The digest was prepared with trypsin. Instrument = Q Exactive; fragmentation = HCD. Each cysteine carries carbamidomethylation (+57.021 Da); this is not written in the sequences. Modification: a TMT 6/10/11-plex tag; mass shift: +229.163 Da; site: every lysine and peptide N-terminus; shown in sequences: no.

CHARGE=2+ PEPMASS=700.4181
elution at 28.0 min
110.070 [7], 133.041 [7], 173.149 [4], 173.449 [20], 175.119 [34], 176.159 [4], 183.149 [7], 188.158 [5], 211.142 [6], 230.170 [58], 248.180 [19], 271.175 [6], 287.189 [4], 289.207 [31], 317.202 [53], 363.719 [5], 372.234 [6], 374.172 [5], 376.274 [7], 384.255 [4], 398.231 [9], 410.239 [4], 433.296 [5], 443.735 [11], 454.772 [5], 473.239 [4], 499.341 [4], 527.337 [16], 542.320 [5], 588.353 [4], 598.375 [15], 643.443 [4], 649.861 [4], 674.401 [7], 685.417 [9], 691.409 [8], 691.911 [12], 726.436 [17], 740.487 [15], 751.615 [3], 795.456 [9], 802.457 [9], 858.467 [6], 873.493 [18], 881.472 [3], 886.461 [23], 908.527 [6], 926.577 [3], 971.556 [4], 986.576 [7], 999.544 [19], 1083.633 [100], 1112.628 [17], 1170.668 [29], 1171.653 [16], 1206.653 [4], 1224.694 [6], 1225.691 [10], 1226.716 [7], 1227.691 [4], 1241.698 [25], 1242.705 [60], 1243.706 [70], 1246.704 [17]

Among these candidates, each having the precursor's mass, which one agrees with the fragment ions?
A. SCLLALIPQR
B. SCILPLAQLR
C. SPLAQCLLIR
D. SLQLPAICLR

C, namely SPLAQCLLIR. Matches among the b and y ions: 4 for A, 5 for B, 14 for C and 5 for D.

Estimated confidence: near certain, 99%
Interpreted peaks: Imm-C(cam) 133.041, y1+ 175.119, PL-CO internal 183.149, PL internal 211.142, whole tag 230.170, y2-NH3+ 271.175, a1+ 289.207, b1+ 317.202, y3-NH3+ 384.255, PLAQ internal 410.239, a3+ 499.341, b3+ 527.337, y9++ 542.320, b4+ 598.375, y5+ 674.401, precursor-H2O++ 691.409, precursor-NH3++ 691.911, b5+ 726.436, y6+ 802.457, a6+ 858.467, y7+ 873.493, b6+ 886.461, a7+ 971.556, y8+ 986.576, b7+ 999.544, y9+ 1083.633, b8+ 1112.628